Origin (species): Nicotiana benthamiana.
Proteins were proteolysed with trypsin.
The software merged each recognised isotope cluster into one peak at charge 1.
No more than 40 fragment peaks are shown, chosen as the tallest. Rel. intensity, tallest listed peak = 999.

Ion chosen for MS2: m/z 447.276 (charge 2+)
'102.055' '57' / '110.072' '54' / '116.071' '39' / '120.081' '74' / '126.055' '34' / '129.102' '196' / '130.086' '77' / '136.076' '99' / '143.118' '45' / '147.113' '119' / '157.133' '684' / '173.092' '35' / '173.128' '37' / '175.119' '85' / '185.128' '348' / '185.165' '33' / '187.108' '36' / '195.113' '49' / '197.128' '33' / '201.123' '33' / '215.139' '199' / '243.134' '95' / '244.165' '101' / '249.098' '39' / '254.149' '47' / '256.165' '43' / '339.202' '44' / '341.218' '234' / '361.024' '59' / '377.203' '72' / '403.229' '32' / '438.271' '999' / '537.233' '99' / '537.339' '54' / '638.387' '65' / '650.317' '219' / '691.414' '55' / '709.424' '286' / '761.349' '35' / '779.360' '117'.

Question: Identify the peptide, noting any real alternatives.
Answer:
- ALATVPPPK (confidence 0.99)

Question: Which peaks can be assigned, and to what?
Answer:
- 129.102: y1-H2O
- 130.086: y1-NH3
- 147.113: y1
- 157.133: a2
- 173.092: int AT
- 173.128: int TV-CO
- 185.128: b2
- 195.113: int PP
- 197.128: int VP
- 201.123: int TV
- 244.165: y2
- 256.165: b3
- 339.202: b4-H2O
- 341.218: y3
- 438.271: y4
- 537.339: y5
- 638.387: y6
- 691.414: y7-H2O
- 709.424: y7

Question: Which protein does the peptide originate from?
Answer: Remorin-like (LOC104240861, A0A1U7XWR5, Nicotiana sylvestris), residues 30 to 38 (shared; other genes: 2).

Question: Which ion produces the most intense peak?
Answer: The ion y4 gives the peak at m/z 438.271; it corresponds to the last 4 residues (PPPK), charge 1+.